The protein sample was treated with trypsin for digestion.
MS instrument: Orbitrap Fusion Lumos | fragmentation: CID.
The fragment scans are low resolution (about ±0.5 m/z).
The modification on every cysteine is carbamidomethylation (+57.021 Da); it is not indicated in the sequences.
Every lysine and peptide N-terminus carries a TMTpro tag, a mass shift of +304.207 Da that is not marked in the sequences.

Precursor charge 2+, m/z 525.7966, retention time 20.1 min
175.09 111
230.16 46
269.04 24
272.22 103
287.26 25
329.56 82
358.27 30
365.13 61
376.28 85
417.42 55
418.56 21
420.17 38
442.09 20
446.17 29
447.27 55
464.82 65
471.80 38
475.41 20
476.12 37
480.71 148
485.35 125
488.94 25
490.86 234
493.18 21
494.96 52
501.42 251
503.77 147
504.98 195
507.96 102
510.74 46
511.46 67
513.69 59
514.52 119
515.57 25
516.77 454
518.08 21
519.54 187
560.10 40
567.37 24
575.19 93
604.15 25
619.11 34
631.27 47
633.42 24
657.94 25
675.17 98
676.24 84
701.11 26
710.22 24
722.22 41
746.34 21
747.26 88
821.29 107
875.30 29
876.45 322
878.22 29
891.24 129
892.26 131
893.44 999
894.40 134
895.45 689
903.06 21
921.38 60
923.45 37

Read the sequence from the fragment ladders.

Precursor m/z 525.7966 at 2+ works out to 1049.579 Da neutral mass.

Stepping through the y ions from the C-terminus, beginning from water plus a proton (19.018):
y1 175.09: +156.07 = R
y(n) 476.12: +301.03 = tentatively D + W, order unknown
y(n) 604.15: +128.03 = Q
y(n) 675.17: +71.02 = A
Going from the last y ion to the whole peptide (MH+): 375.42 = A with the terminal +304.21

Reading from the N-terminal end, the b series starts at a proton (1.007):
b1 376.28: +375.27 = A with the terminal +304.21
b2 447.27: +70.99 = A
b3 575.19: +127.92 = Q
b5 747.26: +172.07 = tentatively A + T, or D + G, order unknown
b6 876.45: +129.19 = E
Last b ion to whole peptide (MH+, less water): 156.13 = R

Together the steps give AAQ[gap 172.07]ER, with each open stretch written as its mass.

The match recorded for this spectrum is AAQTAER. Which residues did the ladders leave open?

172.07 Da is TA, whose residues add up to 172.085.
Calculated mass 1049.579 Da; observed 1049.579 Da.

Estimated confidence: 95%
Ions assigned: 175.09 y_1 | 476.12 y_4 | 604.15 y_5 | 675.17 y_6 | 376.28 b_1 | 447.27 b_2 | 575.19 b_3 | 747.26 b_5 | 876.45 b_6 | 516.77 precursor-H2O²⁺